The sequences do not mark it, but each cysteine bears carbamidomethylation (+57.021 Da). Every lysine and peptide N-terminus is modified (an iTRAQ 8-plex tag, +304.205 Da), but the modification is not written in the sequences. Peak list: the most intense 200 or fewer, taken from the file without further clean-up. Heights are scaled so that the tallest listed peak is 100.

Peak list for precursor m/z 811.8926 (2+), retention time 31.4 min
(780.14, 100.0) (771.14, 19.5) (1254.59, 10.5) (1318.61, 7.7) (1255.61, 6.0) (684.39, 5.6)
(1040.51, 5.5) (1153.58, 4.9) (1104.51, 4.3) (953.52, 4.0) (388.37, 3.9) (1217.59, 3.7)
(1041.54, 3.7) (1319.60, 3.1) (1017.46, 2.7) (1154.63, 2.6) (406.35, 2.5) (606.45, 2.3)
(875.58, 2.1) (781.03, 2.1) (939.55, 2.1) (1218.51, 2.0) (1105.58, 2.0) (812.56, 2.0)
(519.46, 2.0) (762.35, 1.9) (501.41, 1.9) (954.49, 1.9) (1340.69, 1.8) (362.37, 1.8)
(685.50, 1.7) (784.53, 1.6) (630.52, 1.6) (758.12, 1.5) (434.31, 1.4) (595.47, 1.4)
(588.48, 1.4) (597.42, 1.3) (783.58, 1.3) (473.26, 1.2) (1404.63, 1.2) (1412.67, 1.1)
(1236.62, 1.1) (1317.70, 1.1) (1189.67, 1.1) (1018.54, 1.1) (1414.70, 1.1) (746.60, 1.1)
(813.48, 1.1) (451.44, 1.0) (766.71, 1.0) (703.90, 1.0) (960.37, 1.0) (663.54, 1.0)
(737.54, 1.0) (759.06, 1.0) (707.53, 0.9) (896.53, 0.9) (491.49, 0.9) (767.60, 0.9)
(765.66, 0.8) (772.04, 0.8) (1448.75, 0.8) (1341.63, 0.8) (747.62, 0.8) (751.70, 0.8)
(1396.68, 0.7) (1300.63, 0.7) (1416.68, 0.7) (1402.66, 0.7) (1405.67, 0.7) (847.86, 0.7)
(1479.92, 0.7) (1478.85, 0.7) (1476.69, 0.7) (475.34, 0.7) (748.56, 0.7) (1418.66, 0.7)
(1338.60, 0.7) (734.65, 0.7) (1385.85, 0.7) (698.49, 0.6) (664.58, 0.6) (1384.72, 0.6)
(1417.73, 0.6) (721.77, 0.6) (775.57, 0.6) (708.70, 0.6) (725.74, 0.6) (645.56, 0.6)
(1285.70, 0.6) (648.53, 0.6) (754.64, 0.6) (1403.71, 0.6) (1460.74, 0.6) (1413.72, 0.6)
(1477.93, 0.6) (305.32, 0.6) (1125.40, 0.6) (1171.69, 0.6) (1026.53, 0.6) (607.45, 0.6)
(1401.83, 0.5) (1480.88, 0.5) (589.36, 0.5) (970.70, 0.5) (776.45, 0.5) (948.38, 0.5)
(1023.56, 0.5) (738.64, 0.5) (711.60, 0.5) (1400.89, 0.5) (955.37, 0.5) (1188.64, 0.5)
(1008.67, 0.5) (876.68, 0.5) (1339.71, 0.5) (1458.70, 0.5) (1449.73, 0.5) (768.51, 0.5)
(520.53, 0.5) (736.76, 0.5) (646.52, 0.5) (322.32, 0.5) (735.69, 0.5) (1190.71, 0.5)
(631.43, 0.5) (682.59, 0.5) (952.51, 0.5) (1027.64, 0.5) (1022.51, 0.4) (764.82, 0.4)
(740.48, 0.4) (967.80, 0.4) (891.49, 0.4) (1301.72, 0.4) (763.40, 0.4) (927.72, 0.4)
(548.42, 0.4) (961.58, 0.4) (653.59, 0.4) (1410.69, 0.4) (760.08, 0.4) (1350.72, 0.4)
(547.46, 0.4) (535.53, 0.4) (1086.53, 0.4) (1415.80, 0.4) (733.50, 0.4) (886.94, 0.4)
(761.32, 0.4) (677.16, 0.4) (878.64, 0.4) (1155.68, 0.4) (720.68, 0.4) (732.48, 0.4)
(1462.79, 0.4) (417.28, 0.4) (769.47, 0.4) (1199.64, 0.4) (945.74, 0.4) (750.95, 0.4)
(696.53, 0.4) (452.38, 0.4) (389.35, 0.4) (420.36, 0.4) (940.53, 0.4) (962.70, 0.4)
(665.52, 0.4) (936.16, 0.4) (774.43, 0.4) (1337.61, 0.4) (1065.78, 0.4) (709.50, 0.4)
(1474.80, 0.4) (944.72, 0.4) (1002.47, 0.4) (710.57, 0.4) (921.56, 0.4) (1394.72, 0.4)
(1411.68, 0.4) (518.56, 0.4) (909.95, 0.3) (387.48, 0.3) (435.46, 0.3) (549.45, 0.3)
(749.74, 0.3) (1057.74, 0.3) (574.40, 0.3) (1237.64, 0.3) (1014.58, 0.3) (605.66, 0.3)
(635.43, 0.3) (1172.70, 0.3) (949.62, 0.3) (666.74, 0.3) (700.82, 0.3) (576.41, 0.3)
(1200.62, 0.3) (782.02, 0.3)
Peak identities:
y5: 684.39
y8: 1017.46
y9: 1104.51
y10: 1217.59
b1: 406.35
b3: 606.45
b6: 939.55
b3 isotope: 607.45
y5 isotope: 685.50
b6 isotope: 940.53
y8 isotope: 1018.54
y9 isotope: 1105.58
y10 isotope: 1218.51
Likeliest peptide: TLSGM[+15.9949]ESYCVR
Match confidence: very likely, 90%
Alternatives: none close
Elemental formula: C60[13C]7H111N18[15N]O23S2 | Calculated monoisotopic mass: 1621.7747 Da | Precursor mass error: -2.5 ppm | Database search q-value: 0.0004 | Protein match: T-complex protein 1 subunit delta (Cct4, Q7TPB1)

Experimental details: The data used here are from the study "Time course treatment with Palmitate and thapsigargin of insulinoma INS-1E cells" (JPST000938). Organism of origin: Rattus rattus. The sample: material: INS-1E insulinoma cells; strain: INS-1E. Protease for the digest: trypsin. Fragment spectra were generated by CID and measured on LTQ Orbitrap Velos. The fragment scans are low resolution (about ±0.5 m/z).